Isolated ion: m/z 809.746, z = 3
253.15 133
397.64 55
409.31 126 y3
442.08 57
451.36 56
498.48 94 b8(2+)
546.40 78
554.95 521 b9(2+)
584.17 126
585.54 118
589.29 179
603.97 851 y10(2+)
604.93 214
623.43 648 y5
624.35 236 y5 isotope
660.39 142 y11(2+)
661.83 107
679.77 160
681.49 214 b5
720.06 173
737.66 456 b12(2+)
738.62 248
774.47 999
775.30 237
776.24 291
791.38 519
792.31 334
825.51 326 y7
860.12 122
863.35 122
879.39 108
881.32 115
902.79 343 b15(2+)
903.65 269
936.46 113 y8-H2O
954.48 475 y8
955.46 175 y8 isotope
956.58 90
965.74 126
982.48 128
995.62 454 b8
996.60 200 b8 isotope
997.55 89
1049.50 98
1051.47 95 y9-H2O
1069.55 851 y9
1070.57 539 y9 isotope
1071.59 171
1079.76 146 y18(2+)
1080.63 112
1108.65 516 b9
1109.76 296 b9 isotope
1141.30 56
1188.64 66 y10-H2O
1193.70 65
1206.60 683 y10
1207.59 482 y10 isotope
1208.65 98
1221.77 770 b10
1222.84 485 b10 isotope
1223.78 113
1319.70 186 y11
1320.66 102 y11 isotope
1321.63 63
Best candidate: LRPE[Carbamidomethyl]QLSNIIHDESDTISFR - 70%; another sequence or form - 30%
Measured neutral mass: 2426.216 Da

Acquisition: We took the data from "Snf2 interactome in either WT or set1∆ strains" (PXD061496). The sample derives from Saccharomyces cerevisiae. Sample details: material: Snf2-GFP affinity purification; extract: GFP nanobody pull-down, in-gel trypsin digest. Cleavage enzyme: trypsin. Data acquired on Orbitrap Fusion. Fragments were measured at unit resolution, so match them within 0.5 m/z.